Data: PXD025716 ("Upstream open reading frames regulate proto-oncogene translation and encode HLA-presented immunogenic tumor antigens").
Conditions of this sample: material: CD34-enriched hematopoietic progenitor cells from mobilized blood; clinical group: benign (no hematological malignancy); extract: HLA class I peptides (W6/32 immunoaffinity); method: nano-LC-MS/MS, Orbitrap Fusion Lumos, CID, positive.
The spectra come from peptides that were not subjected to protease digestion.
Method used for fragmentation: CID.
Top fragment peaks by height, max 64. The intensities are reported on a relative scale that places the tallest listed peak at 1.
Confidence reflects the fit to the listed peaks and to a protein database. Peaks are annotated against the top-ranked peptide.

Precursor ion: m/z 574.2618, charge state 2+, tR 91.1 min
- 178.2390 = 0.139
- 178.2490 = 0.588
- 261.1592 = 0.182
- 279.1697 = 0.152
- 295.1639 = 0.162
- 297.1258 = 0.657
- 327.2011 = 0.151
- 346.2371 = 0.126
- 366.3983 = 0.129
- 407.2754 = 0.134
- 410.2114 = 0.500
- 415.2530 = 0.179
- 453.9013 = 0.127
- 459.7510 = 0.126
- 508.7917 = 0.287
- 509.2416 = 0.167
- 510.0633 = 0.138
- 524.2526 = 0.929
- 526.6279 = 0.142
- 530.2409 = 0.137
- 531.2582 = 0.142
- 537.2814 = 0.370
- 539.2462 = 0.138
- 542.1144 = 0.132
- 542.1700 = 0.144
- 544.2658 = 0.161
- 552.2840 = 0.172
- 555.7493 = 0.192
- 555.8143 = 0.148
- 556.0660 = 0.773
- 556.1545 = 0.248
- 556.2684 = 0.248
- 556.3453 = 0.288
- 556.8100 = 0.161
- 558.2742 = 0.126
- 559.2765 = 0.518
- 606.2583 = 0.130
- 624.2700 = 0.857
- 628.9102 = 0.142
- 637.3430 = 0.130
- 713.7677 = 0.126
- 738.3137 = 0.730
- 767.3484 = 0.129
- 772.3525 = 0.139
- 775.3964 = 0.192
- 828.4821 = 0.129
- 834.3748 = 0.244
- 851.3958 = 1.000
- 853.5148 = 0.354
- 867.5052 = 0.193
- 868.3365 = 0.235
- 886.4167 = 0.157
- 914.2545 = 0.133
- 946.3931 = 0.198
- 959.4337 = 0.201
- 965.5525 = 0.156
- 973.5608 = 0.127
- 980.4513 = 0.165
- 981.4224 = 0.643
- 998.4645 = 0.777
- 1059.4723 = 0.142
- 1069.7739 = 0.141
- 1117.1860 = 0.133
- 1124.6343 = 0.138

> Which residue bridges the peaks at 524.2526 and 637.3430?
Here the gap is 113.0904, a match for leucine or isoleucine (L/I) with its residue mass of 113.0841.

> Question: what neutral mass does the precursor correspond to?
That works out to 1146.509 Da: (m/z − 1.00728) × 2.

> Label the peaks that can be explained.
297.1258: y2+ +FM | 410.2114: y3+ +I | 524.2526: y4+ +N | 637.3430: y5+ +L | 624.2700: b5+ | 738.3137: b6+ +N | 851.3958: b7+ +I | 998.4645: b8+ +F | 606.2583: b5-H2O+ | 834.3748: b7-NH3+ | 980.4513: b8-H2O+

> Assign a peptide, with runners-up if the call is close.
YMDTLNIFM, 99%

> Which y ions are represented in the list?
y2, y3, y4 and y5.

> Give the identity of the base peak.
Identity of m/z 851.3958: b7+ - the first 7 residues (YMDTLNI), charge 1+.